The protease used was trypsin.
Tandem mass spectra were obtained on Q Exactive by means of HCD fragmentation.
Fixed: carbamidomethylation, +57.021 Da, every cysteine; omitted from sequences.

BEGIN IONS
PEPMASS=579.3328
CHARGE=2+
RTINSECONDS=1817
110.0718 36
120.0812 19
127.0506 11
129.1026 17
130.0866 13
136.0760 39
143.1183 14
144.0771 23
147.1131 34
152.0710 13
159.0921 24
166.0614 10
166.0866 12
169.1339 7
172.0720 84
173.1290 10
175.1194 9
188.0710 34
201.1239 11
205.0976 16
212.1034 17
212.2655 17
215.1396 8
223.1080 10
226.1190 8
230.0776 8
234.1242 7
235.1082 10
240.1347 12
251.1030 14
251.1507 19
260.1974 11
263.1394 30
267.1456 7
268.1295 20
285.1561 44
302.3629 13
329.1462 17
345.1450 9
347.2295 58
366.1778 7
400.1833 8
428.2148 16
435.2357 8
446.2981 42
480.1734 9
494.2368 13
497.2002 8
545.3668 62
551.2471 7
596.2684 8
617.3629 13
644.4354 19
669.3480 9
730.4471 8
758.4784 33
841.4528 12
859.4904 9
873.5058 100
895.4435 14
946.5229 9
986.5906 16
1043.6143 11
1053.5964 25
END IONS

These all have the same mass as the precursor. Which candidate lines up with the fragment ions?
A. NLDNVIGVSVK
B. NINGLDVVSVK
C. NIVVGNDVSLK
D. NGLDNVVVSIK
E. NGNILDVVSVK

Choose D, NGLDNVVVSIK. Matches (b and y ions) = 3 for A, 2 for B, 5 for C, 13 for D and 4 for E.

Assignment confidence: 0.99
Fragment annotation: {"129.1026": "y1-H2O", "130.0866": "y1-NH3", "144.0771": "a2", "147.1131": "y1", "172.0720": "b2", "173.1290": "internal SI-CO", "201.1239": "internal SI", "230.0776": "internal DN", "260.1974": "y2", "267.1456": "b3-H2O", "268.1295": "b3-NH3", "285.1561": "b3", "329.1462": "internal DNV", "347.2295": "y3", "400.1833": "b4", "428.2148": "internal DNVV", "446.2981": "y4", "497.2002": "b5-NH3", "545.3668": "y5", "596.2684": "b6-NH3", "644.4354": "y6", "758.4784": "y7", "873.5058": "y8", "986.5906": "y9", "1043.6143": "y10"}